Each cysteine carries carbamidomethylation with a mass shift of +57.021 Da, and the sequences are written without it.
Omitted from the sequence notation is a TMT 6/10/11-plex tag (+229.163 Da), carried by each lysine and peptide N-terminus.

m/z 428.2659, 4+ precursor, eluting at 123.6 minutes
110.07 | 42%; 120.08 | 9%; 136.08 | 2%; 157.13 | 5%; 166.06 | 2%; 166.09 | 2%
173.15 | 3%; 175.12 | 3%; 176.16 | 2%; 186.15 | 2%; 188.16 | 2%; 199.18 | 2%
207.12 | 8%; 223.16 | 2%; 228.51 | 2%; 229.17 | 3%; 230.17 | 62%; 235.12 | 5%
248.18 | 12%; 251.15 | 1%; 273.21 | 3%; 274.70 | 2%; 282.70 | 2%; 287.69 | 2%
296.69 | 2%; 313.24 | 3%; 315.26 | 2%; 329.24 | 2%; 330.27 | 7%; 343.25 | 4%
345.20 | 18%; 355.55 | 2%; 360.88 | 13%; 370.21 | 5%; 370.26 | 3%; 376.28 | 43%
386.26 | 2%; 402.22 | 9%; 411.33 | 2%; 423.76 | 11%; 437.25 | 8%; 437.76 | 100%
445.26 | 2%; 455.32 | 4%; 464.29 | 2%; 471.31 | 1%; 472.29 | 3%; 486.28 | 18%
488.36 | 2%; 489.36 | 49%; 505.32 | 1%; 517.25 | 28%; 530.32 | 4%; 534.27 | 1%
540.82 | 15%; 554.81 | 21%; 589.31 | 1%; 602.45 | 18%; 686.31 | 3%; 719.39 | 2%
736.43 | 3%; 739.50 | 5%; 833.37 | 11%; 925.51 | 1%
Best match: N[Deamidated]GDKPHLLK - 0.99
Molecular formula: C69[13C]12H135N16[15N]3O20 | Calculated monoisotopic mass: 1709.0444 Da | Precursor mass error: -5.8 ppm | Matched intensity: 73% | Bonds covered: 8 of 8 | Species: Saccharomyces cerevisiae | Residues whose order the peaks leave open: none
Peak identities: 110.07 (imm H), 207.12 (internal PH-CO), 223.16 (internal HL-CO), 230.17 (whole tag), 235.12 (internal PH), 251.15 (internal HL), 345.20 (b1), 370.21 (b6+++), 370.26 (y4++), 376.28 (y1), 402.22 (b2), 437.76 (b4++), 455.32 (internal KP), 486.28 (b5++), 489.36 (y2), 517.25 (b3), 530.32 (internal GDK), 554.81 (b6++), 602.45 (y3), 739.50 (y4)

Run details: This one is from Saccharomyces cerevisiae. Conditions of this sample: strain: BY4743 (diploid); material: isolated nuclei. Cleavage enzyme: trypsin. Measured on Q Exactive.